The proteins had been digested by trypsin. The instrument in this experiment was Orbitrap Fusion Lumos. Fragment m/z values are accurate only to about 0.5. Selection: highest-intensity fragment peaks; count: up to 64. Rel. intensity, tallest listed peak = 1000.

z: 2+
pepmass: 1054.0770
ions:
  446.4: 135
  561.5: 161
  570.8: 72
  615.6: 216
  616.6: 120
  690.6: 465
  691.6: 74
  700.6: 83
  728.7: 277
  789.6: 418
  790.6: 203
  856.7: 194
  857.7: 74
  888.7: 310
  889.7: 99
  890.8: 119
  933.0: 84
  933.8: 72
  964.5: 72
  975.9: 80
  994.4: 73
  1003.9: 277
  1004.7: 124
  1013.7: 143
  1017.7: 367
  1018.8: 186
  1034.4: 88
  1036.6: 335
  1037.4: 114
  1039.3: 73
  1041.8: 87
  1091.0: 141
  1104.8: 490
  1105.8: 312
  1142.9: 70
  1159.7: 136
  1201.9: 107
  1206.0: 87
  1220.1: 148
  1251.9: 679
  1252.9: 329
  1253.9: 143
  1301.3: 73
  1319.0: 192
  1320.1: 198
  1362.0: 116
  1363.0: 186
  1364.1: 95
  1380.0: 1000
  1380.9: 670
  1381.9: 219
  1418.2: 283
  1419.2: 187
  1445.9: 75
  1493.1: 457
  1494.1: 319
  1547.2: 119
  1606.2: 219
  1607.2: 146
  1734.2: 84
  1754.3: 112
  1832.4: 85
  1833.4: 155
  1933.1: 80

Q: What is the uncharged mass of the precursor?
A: Taking the proton mass 1.00728 off the m/z and then multiplying by 2 gives 2106.139 Da.

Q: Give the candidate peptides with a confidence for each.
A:
1. ALGLFLIQFSEVVEDAVTR: firm

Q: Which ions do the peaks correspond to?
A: y4 446.4, y5 +D 561.5, y6 +E 690.6, y7 +V 789.6, y8 +V 888.7, y9 +E 1017.7, y10 +S 1104.8, y11 +F 1251.9, y12 +Q 1380.0, y13 +I 1493.1, y14 +L 1606.2, y16^2+ +LF 933.8, b6 615.6, b7 +I 728.7, b8 +Q 856.7, b9 +F 1003.9, b10 +S 1091.0, b11 +E 1220.1, b12 +V 1319.0, b13 +V 1418.2, b14 +E 1547.2, b17 +DAV 1832.4, b18 +T 1933.1, y12-H2O 1362.0, y12-NH3 1363.0, b11-H2O 1201.9, a7 700.6, a9 975.9, y6 iso1 691.6, y7 iso1 790.6, b8 iso1 857.7, y8 iso1 889.7, b9 iso1 1004.7, y9 iso1 1018.8, y10 iso1 1105.8, y11 iso1 1252.9, b12 iso1 1320.1, y12-NH3 iso1 1364.1, y12 iso1 1380.9, b13 iso1 1419.2, y13 iso1 1494.1, y14 iso1 1607.2

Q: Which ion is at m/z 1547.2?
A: The ion b14 gives the peak at m/z 1547.2; it corresponds to the first 14 residues (ALGLFLIQFSEVVE), charge 1+.

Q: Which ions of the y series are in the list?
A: y4, y5, y6, y7, y8, y9, y10, y11, y12, y13, y14 and y16.

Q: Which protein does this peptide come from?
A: arginine--tRNA ligase (SELMODRAFT_140217, D8QP34), residues 516 to 534; the same sequence is also encoded elsewhere (other genes: 1).

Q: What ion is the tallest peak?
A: The peak at m/z 1380.0 is the ion y12, which here means the last 12 residues (QFSEVVEDAVTR), charge 1+.